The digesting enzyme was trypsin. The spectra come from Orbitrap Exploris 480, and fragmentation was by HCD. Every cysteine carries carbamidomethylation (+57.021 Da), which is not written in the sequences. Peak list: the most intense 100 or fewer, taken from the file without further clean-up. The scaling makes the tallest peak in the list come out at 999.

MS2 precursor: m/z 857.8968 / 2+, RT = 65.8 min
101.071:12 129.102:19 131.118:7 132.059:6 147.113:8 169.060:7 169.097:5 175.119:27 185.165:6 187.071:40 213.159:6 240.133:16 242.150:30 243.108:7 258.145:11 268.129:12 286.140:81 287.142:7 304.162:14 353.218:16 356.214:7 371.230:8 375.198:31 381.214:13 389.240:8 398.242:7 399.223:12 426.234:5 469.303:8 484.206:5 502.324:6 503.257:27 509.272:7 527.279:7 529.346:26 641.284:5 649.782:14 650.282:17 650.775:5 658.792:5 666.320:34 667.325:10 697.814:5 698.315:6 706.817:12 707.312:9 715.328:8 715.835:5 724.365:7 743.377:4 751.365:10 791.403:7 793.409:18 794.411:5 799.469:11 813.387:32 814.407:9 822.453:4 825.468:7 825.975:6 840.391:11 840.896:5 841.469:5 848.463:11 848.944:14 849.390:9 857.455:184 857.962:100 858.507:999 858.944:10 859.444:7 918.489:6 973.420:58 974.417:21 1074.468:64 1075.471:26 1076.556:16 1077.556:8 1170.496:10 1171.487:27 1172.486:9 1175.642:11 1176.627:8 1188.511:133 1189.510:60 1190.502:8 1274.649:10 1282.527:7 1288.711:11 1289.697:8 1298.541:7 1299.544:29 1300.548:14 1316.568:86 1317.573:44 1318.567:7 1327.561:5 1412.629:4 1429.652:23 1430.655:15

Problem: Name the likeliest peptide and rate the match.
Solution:
  EGVLQNTCFYQAER (confidence 0.99)

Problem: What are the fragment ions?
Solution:
m/z 101.071: Q immonium
m/z 169.060: b2-H2O
m/z 175.119: y1
m/z 185.165: internal VL-CO
m/z 187.071: b2
m/z 213.159: internal VL
m/z 242.150: internal LQ
m/z 243.108: internal QN
m/z 258.145: a3
m/z 268.129: b3-H2O
m/z 286.140: b3
m/z 287.142: b3 isotope
m/z 304.162: y2
m/z 371.230: a4
m/z 375.198: y3
m/z 381.214: b4-H2O
m/z 398.242: internal GVLQ
m/z 399.223: b4
m/z 503.257: y4
m/z 509.272: b5-H2O
m/z 527.279: b5
m/z 649.782: y10-H2O++
m/z 650.282: y10-H2O++ isotope
m/z 658.792: y10++
m/z 666.320: y5
m/z 667.325: y5 isotope
m/z 706.817: y11-NH3++
m/z 707.312: y11-NH3++ isotope
m/z 715.328: y11++
m/z 715.835: y11++ isotope
m/z 724.365: b7-H2O
m/z 813.387: y6
m/z 849.390: prec-NH3++
m/z 973.420: y7
m/z 974.417: y7 isotope
m/z 1074.468: y8
m/z 1075.471: y8 isotope
m/z 1170.496: y9-H2O
m/z 1171.487: y9-NH3
m/z 1172.486: y9-NH3 isotope
m/z 1188.511: y9
m/z 1189.510: y9 isotope
m/z 1299.544: y10-NH3
m/z 1300.548: y10-NH3 isotope
m/z 1316.568: y10
m/z 1317.573: y10 isotope
m/z 1318.567: y10 2nd isotope
m/z 1412.629: y11-NH3
m/z 1429.652: y11
m/z 1430.655: y11 isotope

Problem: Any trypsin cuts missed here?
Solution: Count: 0.